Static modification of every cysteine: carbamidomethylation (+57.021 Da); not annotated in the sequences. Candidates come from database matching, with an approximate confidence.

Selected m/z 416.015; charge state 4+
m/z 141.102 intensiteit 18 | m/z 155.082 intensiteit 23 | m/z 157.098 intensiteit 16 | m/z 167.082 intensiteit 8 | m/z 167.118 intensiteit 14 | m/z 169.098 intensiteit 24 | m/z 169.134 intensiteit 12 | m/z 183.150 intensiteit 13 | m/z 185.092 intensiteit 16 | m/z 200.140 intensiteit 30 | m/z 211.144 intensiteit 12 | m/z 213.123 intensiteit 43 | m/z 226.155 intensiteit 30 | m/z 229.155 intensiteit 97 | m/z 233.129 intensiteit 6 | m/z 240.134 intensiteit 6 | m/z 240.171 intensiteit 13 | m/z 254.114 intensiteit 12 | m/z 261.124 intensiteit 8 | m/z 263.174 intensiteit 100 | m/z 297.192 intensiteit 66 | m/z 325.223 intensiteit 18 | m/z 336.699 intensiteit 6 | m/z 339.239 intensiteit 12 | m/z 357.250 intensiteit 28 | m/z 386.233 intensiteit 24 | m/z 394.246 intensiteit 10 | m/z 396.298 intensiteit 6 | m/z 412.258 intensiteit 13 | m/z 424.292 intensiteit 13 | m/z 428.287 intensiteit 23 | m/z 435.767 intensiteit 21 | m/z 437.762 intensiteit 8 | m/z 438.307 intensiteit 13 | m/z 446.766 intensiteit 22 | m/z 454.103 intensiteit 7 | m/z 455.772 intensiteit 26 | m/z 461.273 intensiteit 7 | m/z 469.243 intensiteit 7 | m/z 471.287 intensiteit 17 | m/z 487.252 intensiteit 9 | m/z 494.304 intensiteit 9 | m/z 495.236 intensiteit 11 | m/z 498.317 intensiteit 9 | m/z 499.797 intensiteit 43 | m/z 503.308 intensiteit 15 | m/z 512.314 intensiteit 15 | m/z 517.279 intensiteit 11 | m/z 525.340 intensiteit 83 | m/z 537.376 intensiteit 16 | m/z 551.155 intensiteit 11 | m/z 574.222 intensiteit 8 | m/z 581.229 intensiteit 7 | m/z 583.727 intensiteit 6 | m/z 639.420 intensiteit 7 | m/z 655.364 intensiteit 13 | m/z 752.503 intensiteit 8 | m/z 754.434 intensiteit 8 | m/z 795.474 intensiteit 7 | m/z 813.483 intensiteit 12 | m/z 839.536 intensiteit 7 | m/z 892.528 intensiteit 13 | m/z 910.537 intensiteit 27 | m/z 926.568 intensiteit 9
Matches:
1. IPKVVKSPSSLPAKPL, 99%
Molecular formula: C78H137N19O20; Monoisotopic mass: 1660.0287 Da; Intensity explained: 46%; Cleavages seen: 10 of 15; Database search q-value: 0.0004; Protein match: SLAM family member 7 (Slamf7, Q8BHK6); Taxon: Mus musculus; Measured neutral mass: 1660.031 Da; Stretches of unproven order: I1-P2, K6-S7, P8-S10, P15-L16
Assignments: 229.155 = y(2), 357.250 = y(3), 428.287 = y(4), 525.340 = y(5), 263.174 = y(5)++, 211.144 = b(2), 339.239 = b(3), 438.307 = b(4), 537.376 = b(5), 752.503 = b(7), 512.314 = b(10)++, 503.308 = b(10)-H2O++, 183.150 = a(2), 297.192 = internal PAK, 325.223 = internal PKV, 394.246 = internal PAKP, 412.258 = internal VKSP, 424.292 = internal PKVV, 639.420 = internal PKVVKS

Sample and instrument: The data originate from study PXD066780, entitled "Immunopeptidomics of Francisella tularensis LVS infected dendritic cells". No protease was used to prepare these peptides. Recorded on Q Exactive.